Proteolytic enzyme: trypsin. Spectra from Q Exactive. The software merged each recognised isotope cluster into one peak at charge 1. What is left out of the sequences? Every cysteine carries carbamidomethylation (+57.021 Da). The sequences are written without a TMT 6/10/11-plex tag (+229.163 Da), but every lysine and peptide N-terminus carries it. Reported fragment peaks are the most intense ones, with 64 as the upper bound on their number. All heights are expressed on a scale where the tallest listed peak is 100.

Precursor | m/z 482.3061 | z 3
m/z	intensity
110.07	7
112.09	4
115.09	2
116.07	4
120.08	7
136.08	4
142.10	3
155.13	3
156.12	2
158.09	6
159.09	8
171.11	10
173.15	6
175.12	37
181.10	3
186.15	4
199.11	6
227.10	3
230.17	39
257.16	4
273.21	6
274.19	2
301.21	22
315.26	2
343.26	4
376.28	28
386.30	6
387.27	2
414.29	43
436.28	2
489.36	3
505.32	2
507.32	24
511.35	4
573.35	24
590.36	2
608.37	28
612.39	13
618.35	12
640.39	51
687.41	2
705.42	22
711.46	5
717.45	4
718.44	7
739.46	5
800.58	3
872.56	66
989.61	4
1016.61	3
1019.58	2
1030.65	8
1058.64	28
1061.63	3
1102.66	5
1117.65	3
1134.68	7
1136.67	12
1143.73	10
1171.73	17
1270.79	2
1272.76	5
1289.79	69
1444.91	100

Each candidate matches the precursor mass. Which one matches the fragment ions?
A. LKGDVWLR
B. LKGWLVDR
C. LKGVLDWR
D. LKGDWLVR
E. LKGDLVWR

D - LKGDWLVR. Matched b and y ion counts: 6 for A, 4 for B, 4 for C, 10 for D and 6 for E.

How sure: 99%
Explained peaks: 112.09: imm R-NH3, 158.09: y1-NH3, 159.09: imm W, 175.12: y1, 230.17: whole tag, 257.16: y2-NH3, 274.19: y2, 315.26: a1, 343.26: b1, 387.27: y3, 573.35: y4, 872.56: b4, 1030.65: a5, 1058.64: b5, 1102.66: y7, 1143.73: a6, 1171.73: b6, 1270.79: b7, 1444.91: precursor